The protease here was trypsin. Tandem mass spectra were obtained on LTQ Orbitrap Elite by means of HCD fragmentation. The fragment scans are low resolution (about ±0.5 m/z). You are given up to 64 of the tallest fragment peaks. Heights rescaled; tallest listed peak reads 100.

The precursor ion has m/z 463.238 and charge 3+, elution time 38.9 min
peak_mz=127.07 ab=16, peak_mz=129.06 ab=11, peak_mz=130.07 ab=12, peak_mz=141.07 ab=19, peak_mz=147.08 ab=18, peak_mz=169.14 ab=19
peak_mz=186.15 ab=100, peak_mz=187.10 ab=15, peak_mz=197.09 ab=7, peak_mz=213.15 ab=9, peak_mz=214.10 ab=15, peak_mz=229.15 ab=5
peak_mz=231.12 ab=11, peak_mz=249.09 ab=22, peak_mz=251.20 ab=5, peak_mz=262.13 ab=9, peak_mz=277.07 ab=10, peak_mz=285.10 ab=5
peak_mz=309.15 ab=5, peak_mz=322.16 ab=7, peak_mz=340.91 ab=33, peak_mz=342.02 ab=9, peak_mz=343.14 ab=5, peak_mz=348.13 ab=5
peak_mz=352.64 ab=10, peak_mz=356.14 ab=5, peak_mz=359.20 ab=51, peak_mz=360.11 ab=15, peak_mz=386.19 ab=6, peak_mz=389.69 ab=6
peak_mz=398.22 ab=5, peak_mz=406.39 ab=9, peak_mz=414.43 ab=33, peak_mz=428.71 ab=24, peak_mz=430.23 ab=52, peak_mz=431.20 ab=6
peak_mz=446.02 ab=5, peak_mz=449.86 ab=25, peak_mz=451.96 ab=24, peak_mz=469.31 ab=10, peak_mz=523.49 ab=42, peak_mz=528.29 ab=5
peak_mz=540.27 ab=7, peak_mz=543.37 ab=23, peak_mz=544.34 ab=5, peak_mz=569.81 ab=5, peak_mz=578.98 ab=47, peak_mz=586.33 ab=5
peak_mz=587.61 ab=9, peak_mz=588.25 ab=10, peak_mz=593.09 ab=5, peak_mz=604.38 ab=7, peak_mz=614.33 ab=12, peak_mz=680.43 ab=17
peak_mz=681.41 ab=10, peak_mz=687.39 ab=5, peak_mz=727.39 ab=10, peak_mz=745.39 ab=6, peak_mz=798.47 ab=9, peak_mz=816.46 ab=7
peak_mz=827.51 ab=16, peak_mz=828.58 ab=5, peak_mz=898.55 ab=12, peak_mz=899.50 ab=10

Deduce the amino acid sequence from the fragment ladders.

Neutral precursor mass: 1386.692 Da, from m/z 463.238 at charge 3+.

y series read C-terminus first; origin at water plus a proton (19.018):
y1 147.08: +128.06 = K/Q
y2 262.13: +115.05 = D
y3 359.20: +97.07 = P
y4 430.23: +71.03 = A
y5 543.37: +113.14 = L/I
y6 680.43: +137.06 = H
y7 827.51: +147.08 = F
y8 898.55: +71.04 = A
Last y -> MH+ (whole peptide): 489.15 = residues not identified by this step

Reading, N- to C-terminus: [489.15 Da]AFHLAPD(K/Q) (unresolved stretches are given as masses). I and L are not distinguished.

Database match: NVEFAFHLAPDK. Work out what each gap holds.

489.15: NVEF, 489.222 by calculation
Peptide mass: 1386.693 Da (calculated).

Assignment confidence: secure, 99%
Matched peaks: {"y1-H2O": 129.06, "y1-NH3": 130.07, "y1": 147.08, "a2": 186.15, "b2-NH3": 197.09, "b2": 214.10, "y2": 262.13, "y6²⁺": 340.91, "y3": 359.20, "y3 13C": 360.11, "y7²⁺": 414.43, "y4": 430.23, "y4 13C": 431.20, "y8²⁺": 449.86, "y9²⁺": 523.49, "y5": 543.37, "y10-H2O²⁺": 578.98, "y10²⁺": 588.25, "y6": 680.43, "y6 13C": 681.41, "y7": 827.51, "y7 13C": 828.58, "y8": 898.55}